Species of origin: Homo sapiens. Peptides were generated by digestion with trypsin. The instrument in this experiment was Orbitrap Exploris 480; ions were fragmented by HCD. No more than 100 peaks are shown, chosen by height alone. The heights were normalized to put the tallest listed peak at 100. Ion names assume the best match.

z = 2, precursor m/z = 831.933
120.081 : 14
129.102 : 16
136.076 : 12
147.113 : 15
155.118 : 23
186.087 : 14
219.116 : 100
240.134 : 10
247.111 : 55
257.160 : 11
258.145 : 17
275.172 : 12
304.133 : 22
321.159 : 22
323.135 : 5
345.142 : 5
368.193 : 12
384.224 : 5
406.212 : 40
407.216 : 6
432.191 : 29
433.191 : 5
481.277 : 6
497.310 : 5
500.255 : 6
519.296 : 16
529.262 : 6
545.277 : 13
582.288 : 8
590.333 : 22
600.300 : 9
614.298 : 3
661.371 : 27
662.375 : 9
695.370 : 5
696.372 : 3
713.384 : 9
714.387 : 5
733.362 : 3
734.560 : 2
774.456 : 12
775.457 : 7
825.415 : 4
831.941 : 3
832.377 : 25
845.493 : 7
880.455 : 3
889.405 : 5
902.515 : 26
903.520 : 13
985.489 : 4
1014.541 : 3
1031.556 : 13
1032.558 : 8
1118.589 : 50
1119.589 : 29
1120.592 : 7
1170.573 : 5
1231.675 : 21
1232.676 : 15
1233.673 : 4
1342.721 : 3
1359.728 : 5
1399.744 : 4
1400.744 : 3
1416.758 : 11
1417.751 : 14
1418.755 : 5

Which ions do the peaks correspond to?
* 129.102 = y1-H2O
* 147.113 = y1
* 186.087 = int GQ
* 219.116 = a2
* 240.134 = b3-CH4SO
* 247.111 = b2
* 257.160 = y2-H2O
* 258.145 = y2-NH3
* 275.172 = y2
* 304.133 = b3
* 345.142 = int SEGA
* 368.193 = b4-CH4SO
* 406.212 = y3
* 407.216 = y3 isotope
* 432.191 = b4
* 433.191 = b4 isotope
* 481.277 = b5-CH4SO
* 519.296 = y4
* 545.277 = b5
* 590.333 = y5
* 614.298 = b6-H2O
* 661.371 = y6
* 662.375 = y6 isotope
* 774.456 = y7
* 775.457 = y7 isotope
* 825.415 = b9-CH4SO
* 845.493 = y8
* 889.405 = b9
* 902.515 = y9
* 903.520 = y9 isotope
* 1031.556 = y10
* 1032.558 = y10 isotope
* 1118.589 = y11
* 1119.589 = y11 isotope
* 1120.592 = y11 2nd isotope
* 1231.675 = y12
* 1232.676 = y12 isotope
* 1233.673 = y12 2nd isotope
* 1359.728 = y13
* 1416.758 = y14
* 1417.751 = y14 isotope
* 1418.755 = y14 2nd isotope

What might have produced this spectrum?
M(ox)VGQLSEGAIAAIMQK, almost certain, 99%

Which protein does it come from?
Replication protein A 70 kDa DNA-binding subunit (RPA1, P27694), residues 1 to 16.

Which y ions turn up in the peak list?
y1, y2, y3, y4, y5, y6, y7, y8, y9, y10, y11, y12, y13 and y14.

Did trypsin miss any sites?
There are none.

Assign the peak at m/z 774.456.
Identity of m/z 774.456: y7 - the last 7 residues (IAAIMQK), charge 1+.